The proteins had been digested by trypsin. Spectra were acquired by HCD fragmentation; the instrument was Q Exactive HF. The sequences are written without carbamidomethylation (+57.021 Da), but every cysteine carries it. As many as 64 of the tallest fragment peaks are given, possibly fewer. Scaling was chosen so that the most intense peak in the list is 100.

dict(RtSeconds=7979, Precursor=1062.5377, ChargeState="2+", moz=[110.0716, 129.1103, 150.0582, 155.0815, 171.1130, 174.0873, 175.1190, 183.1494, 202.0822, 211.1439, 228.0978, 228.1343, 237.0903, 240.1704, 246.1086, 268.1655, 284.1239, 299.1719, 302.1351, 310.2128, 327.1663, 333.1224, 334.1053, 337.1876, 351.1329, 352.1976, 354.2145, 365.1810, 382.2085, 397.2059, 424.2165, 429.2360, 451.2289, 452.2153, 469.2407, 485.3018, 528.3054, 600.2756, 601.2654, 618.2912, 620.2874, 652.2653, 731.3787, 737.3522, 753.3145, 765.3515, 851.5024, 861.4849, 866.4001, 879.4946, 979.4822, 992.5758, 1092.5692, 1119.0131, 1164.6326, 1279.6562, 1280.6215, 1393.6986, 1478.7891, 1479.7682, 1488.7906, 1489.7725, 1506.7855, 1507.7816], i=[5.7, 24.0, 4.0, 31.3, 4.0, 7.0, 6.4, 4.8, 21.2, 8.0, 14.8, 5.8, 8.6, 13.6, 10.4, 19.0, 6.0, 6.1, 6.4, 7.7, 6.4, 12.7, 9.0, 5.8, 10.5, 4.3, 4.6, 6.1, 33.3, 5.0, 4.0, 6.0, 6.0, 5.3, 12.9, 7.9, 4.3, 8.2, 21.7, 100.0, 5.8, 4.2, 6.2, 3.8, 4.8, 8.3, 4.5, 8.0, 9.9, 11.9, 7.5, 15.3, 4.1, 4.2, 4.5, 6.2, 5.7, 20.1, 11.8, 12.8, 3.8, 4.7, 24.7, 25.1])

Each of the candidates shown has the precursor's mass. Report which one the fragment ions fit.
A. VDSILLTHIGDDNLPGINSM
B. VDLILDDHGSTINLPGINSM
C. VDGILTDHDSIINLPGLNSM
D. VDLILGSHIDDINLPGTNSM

(A)
Matched b and y fragment ions: 13 for A, 8 for B, 8 for C and 3 for D.

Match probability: 99%
Peak annotations:
imm(H)	110.07
y1	150.06
int(PG)	155.08
int(IG)	171.11
int(NS-CO)	174.09
int(LP-CO)	183.15
int(NS)	202.08
int(LP)	211.14
int(NL)	228.13
y2	237.09
int(LPG)	268.17
b3-H2O	284.12
b3	302.14
y3-H2O	333.12
y3-NH3	334.11
y3	351.13
int(LTH)	352.20
int(NLPG)	382.21
b4-H2O	397.21
int(DSIL)	429.24
int(PGINS)	469.24
b5	528.31
y6-H2O	600.28
y6-NH3	601.27
y6	618.29
y7	731.38
a8	851.50
b8-H2O	861.48
b8	879.49
b9	992.58
b11	1164.63
b12	1279.66
b13	1393.70
a14	1478.79
b14-NH3	1489.77
b14	1506.79
b14 iso1	1507.78